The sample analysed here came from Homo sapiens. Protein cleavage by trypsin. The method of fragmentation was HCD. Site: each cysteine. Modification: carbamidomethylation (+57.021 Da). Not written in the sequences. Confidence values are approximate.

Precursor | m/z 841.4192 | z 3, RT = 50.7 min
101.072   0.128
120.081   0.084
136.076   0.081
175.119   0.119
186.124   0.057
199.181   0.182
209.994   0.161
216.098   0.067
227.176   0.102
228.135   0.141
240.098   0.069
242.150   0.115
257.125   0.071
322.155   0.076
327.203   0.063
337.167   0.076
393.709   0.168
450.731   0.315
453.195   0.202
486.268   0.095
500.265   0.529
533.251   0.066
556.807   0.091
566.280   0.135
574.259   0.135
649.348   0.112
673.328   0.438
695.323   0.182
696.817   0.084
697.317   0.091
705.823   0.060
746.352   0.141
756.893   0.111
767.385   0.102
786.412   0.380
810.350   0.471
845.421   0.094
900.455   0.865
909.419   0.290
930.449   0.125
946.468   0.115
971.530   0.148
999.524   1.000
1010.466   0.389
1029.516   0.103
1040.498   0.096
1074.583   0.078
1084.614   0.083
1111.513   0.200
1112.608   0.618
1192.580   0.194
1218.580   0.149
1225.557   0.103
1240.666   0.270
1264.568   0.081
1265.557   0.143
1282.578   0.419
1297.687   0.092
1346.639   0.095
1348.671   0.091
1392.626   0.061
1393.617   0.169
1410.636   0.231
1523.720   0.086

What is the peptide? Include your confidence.
RSSNEVLNVIQGNTTVDELMM[Oxidation]R [high, 90%]; RSSNEVLNVIQGNTTVDELM[Oxidation]MR [very low, 5%]

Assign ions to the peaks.
101.072: imm(Q) | 175.119: y1 | 216.098: NT internal | 228.135: LN internal | 242.150: IQ internal | 322.155: y2 | 327.203: VLN internal | 337.167: b6++ | 393.709: b7++ | 450.731: b8++ | 453.195: y3 | 500.265: b9++ | 556.807: b10++ | 566.280: y4 | 574.259: b5 | 649.348: b12++ | 673.328: b6 | 695.323: y5 | 696.817: y12-H2O++ | 697.317: y12-H2O++ isotope | 705.823: y12++ | 746.352: y6-CH4SO | 756.893: b14++ | 786.412: b7 | 810.350: y6 | 845.421: y7-CH4SO | 900.455: b8 | 909.419: y7 | 946.468: y8-CH4SO | 971.530: a9 | 999.524: b9 | 1010.466: y8 | 1084.614: a10 | 1111.513: y9 | 1112.608: b10 | 1218.580: y11-CH4SO | 1225.557: y10 | 1240.666: b11 | 1264.568: y11-H2O | 1265.557: y11-NH3 | 1282.578: y11 | 1297.687: b12 | 1346.639: y12-CH4SO | 1392.626: y12-H2O | 1393.617: y12-NH3 | 1410.636: y12 | 1523.720: y13

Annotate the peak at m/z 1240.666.
m/z 1240.666, ion b11, the first 11 residues (RSSNEVLNVIQ), charge 1+.

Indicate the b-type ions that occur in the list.
b5, b6, b7, b8, b9, b10, b11, b12 and b14.

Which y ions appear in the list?
y1, y2, y3, y4, y5, y6, y7, y8, y9, y10, y11, y12 and y13.

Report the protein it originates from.
FAS-associated factor 1 (FAF1, Q9UNN5), residues 458 to 479.